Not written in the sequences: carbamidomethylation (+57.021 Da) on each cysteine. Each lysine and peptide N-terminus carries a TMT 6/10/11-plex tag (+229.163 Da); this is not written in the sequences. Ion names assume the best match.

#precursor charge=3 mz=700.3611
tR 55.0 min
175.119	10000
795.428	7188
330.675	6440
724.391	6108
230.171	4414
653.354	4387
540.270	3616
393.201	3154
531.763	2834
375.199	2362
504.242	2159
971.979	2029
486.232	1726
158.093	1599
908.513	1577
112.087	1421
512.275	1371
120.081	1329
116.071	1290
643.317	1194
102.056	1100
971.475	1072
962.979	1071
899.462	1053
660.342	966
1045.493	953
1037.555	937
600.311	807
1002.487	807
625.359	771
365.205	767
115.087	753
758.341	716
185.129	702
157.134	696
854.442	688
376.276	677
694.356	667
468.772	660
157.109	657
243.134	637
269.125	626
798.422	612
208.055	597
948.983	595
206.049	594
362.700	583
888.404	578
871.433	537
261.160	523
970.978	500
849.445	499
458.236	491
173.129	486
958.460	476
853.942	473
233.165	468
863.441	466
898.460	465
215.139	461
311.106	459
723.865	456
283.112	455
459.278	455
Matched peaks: imm(E) at 102.056 | imm(R-NH3) at 112.087 | imm(F) at 120.081 | y1-H2O at 157.109 | int(LA-CO) at 157.134 | y1-NH3 at 158.093 | y1 at 175.119 | int(LA) at 185.129 | int(LE-CO) at 215.139 | cleaved tag at 230.171 | int(FL-CO) at 233.165 | int(LE) at 243.134 | int(FL) at 261.160 | y5(2+) at 330.675 | a1 at 365.205 | y3 at 375.199 | b1 at 393.201 | y4-H2O at 486.232 | y4 at 504.242 | a2 at 512.275 | y9(2+) at 531.763 | b2 at 540.270 | a3 at 625.359 | y5-NH3 at 643.317 | b3 at 653.354 | y5 at 660.342 | parent-H2O(3+) at 694.356 | y13(2+) at 723.865 | b4 at 724.391 | y6-NH3 at 758.341 | b5 at 795.428 | b12(2+) at 798.422 | y15(2+) at 853.942 | y15(2+)+i at 854.442 | y7-NH3 at 871.433 | b14(2+) at 898.460 | b6 at 908.513 | y8-NH3 at 958.460 | b15(2+) at 962.979 | b7 at 1037.555 | y9-NH3 at 1045.493
Peptide call: M[+31.9898]FLAALESSLDREAER [highly likely]
Modified residues: dioxidation on M1; Elemental formula: C86[13C]4H148N23[15N]O31S; Theoretical neutral mass: 2098.0568 Da; Share of listed intensity explained: 83%; Backbone bonds with an ion: 12 of 15; Source protein: Tripartite motif-containing protein 72 (Trim72, Q1XH17); Taxon: Mus musculus; Measured neutral mass: 2098.061 Da

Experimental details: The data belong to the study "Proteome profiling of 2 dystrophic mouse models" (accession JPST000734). Sample origin: Mus musculus. Sample conditions: strain: C57BL/6 background; material: tibialis anterior muscle; health: mixed: healthy and Duchenne muscular dystrophy models; multiplexed genotypes: wild type, mdx, mdx52 (3 mice each); fraction: IEF fraction 45. Protein cleavage by trypsin. Acquired on Q Exactive with HCD.